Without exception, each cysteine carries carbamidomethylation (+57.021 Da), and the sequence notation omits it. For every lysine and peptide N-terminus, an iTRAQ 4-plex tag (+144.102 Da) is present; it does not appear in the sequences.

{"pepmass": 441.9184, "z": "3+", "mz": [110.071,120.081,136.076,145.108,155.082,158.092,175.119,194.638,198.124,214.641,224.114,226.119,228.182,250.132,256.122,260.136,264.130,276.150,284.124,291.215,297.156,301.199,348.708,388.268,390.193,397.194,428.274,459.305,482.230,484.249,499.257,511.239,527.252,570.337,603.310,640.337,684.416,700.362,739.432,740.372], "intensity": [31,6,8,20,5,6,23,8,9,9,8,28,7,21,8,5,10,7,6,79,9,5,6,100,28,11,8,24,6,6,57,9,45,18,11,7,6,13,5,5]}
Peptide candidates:
#1 MNHLPQAPK (secure)
Molecular formula: C53[13C]6H98N16[15N]2O14S
Matched intensity: 71%
Bond coverage: 7 of 8
From protein: Beta-defensin (Gm17416, A0A571BDR6)
Taxon: Mus musculus
Precursor neutral mass: 1322.733 Da
Residues the ladder does not order: P5-Q6
Fragment matches: imm. H at 110.071; cleaved tag at 145.108; y2^2 at 194.638; int(PQ-CO) at 198.124; int(PQ) at 226.119; b3^2 at 264.130; b1 at 276.150; y1 at 291.215; int(PQA) at 297.156; y2 at 388.268; b2 at 390.193; y3 at 459.305; a3 at 499.257; b3 at 527.252; y4-NH3 at 570.337; b4 at 640.337; y5 at 684.416

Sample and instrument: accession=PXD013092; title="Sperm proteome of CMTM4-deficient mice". Sample source (organism): Mus musculus. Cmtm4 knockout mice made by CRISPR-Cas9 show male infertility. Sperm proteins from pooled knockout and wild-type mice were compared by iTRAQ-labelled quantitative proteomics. The protease used was trypsin. Acquisition was done on Q Exactive.